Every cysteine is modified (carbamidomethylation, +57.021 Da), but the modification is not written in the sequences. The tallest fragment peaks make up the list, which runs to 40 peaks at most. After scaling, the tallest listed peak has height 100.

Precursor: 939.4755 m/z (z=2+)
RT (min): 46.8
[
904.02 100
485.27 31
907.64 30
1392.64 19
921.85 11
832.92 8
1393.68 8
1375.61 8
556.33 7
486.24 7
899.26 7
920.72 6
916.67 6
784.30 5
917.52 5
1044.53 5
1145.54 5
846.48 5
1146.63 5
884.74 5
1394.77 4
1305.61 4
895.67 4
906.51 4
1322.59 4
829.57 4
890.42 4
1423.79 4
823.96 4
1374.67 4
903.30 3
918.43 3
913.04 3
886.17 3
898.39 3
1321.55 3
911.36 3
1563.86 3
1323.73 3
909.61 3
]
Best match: VKNLTEEM(+15.99)AGLDETIAK
Probability: 90%
Could also be: none found
Modified residues: oxidation on M8
Elemental formula: C79H136N20O30S
Theoretical neutral mass: 1876.9452 Da
Precursor mass error: -4.7 ppm
Matched intensity: 9%
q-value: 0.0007
Residues the ladder does not order: V1-L4, E6-A9, G10-K17
Peak labels: b5+ 556.33, y8-NH3+ 829.57, y8+ 846.48, y12-NH3+ 1305.61, y12+ 1322.59, y12+ 13C 1323.73, y13+ 1423.79

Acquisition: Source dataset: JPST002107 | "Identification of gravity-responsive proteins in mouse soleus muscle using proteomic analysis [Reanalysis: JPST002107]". Organism: Mus musculus. Digestion protease: trypsin. The instrument was LTQ Orbitrap Elite, and the fragmentation method was CID. Fragment tolerance: 0.5 m/z.